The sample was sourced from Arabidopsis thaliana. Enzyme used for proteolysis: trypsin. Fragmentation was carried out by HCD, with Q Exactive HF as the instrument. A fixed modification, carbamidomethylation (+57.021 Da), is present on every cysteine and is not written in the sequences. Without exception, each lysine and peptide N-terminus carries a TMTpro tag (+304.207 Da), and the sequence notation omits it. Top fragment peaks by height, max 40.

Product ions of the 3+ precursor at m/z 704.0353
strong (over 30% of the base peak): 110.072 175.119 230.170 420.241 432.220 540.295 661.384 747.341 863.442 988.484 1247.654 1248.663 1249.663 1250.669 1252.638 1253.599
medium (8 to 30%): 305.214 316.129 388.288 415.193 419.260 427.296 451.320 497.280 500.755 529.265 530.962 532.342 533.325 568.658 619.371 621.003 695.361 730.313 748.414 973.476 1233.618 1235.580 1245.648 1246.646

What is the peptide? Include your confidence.
1. NLSEDHGKEIESSG: 0.99

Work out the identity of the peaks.
immonium H: 110.07
whole tag: 305.21
b1: 419.26
b6^2+: 500.76
b7^2+: 529.27
b2: 532.34
b3: 619.37
b4: 748.41
b5: 863.44
y9: 1247.65
y9 isotope: 1248.66

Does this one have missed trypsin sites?
1 missed: after K8.